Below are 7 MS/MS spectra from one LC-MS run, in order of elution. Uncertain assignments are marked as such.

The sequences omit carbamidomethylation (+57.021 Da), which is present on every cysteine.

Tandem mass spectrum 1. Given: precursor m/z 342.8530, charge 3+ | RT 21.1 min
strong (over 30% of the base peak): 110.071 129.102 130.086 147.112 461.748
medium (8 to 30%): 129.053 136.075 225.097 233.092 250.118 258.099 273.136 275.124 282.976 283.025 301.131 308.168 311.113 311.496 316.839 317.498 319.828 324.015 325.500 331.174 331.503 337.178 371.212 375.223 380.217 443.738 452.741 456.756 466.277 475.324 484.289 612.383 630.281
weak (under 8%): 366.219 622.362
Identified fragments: imm. H 110.071, y1-18 129.102, y1-17 130.086, imm. Y 136.075, y1 147.112, a2 250.118, p-17(3+) 337.178, y6-18(2+) 366.219, y6(2+) 375.223, y7(2+) 456.756, internal HSLK 466.277, y4 475.324, y5 612.383
Proposed peptide: NYHHSLKK
Confidence in the match: confident, 99%

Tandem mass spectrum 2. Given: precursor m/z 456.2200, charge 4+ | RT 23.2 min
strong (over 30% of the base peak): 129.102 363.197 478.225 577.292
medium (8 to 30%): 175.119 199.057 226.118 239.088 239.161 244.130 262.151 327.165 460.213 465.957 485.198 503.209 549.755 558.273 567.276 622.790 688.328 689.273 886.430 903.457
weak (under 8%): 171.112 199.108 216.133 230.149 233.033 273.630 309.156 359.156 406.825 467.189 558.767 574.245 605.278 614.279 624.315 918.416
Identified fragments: internal PT-28 171.112, y1 175.119, internal PT 199.108, a2 216.133, b2-18 226.118, internal TK 230.149, b2 244.130, y2 262.151, internal PTQ-18 309.156, internal PTQ 327.165, b3 359.156, y3 363.197, y4-18 460.213, y4 478.225, b5-18 485.198, b5 503.209, b11-18(2+) 549.755, b11(2+) 558.767, b6 574.245, y5 577.292, b12-17(2+) 614.279, b12(2+) 622.790, y11(2+) 624.315, y6-17 688.328, b7 689.273, y8-17 886.430, y8 903.457, b9 918.416
Proposed peptide: DKDGSADTKPTQVDTSR at M+1
Confidence in the match: fairly confident, 90%

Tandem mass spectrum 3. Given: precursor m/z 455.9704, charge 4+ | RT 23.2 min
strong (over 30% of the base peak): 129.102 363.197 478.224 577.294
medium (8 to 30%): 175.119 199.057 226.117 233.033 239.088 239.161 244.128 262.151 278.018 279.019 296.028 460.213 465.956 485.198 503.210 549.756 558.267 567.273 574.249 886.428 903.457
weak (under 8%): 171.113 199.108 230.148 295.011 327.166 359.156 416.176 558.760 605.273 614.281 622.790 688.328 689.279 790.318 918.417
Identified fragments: internal PT-28 171.113, y1 175.119, internal PT 199.108, b2-18 226.117, internal TK 230.148, b2 244.128, y2 262.151, internal PTQ 327.166, b3 359.156, y3 363.197, b4 416.176, y4-18 460.213, y4 478.224, b5-18 485.198, b5 503.210, b11-18(2+) 549.756, b11(2+) 558.760, b6 574.249, y5 577.294, b12-17(2+) 614.281, b12(2+) 622.790, y6-17 688.328, b7 689.279, b8 790.318, y8-17 886.428, y8 903.457, b9 918.417
Proposed peptide: DKDGSADTKPTQVDTSR
Confidence in the match: confident, 99%

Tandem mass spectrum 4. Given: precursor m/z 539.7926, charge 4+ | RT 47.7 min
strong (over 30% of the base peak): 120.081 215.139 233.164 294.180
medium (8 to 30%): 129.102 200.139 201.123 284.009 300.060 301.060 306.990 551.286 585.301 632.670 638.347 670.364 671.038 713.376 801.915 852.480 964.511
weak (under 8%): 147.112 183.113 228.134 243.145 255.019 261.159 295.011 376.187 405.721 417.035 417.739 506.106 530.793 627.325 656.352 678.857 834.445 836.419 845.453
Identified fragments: imm. F 120.081, y1-18 129.102, y1 147.112, internal LN-28 200.139, internal LN 228.134, a2 233.164, internal NK 243.145, b2 261.159, y2 294.180, b3 376.187, y9(2+) 551.286, b5-18 585.301, y16(3+) 632.670, y11(2+) 656.352, y17(3+) 670.364, y12(2+) 713.376, y14(2+) 834.445, y7 836.419, b7 845.453, y8 964.511
Proposed peptide: FLDLNKNPIHKIQEGDFK
Confidence in the match: confident, 99%

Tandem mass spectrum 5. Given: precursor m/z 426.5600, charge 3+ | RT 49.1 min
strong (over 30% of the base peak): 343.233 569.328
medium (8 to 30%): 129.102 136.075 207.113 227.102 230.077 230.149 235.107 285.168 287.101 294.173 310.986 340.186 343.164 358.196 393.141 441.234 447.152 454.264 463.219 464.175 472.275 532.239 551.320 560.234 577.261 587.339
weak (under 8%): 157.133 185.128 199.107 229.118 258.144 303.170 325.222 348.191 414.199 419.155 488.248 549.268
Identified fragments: y1-18 129.102, imm. Y 136.075, internal AL-28 157.133, internal AL 185.128, internal PE-28 199.107, a2 207.113, internal PE 227.102, internal LD 229.118, y2-18 230.149, b2 235.107, y5-18(2+) 285.168, y5(2+) 294.173, internal LPE 340.186, y3-18 343.233, b3 348.191, internal PELT 441.234, b4 463.219, y4-18 472.275, b5-18 560.234, y5-18 569.328, y5 587.339
Proposed peptide: YALDN[Deamidated]LPELTK
Confidence in the match: tentative, 55%
Other possibilities: YALDNLPELTK at M+1 - doubtful, 35%
The 1 Da shift has two readings: isotope or deamidation.

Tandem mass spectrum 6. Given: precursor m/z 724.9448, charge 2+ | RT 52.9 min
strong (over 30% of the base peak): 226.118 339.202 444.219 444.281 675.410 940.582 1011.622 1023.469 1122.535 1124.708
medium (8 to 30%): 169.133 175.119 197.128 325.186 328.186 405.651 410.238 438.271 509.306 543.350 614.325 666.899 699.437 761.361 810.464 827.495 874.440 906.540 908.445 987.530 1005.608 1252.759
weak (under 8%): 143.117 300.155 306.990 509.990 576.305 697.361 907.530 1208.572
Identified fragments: a2 169.133, b2 197.128, b3 325.186, internal PQL 339.202, internal PQLA 410.238, b4 438.271, b5 509.306, y12-17(2+) 666.899, y12(2+) 675.410, y6 699.437, y7-17 810.464, y7 827.495, y8 940.582, y9 1011.622, y10 1124.708, y11 1252.759
Proposed peptide: VPQLALQKVPN[Deamidated]LK
Confidence in the match: fairly confident, 95%

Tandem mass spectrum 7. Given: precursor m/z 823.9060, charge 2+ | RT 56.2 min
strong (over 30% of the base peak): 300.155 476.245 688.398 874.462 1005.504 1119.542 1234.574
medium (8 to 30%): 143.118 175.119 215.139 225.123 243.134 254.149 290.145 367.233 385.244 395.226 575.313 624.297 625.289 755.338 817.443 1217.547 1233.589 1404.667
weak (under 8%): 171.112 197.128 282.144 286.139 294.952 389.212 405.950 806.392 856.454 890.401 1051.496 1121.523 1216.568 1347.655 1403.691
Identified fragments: internal LG-28 143.118, internal LG 171.112, y1 175.119, a2 215.139, b2-18 225.123, b2 243.134, b3-18 282.144, internal GIN[Deamidated] 286.139, y2 290.145, b3 300.155, y3 389.212, b4-18 395.226, y4 476.245, y5 575.313, b6-18 624.297, y6 688.398, b7-18 755.338, y7 817.443, y8-18 856.454, y8 874.462, y9 1005.504, y10 1119.542, y11-18 1216.568, y11-17 1217.547, y11 1234.574, y12 1347.655, y13 1404.667
Proposed peptide: ELGIN[Deamidated]NMGELVSVDR
Confidence in the match: confident, 98%

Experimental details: The sample was obtained from Homo sapiens. Digestion protease: trypsin. Fragmentation | HCD.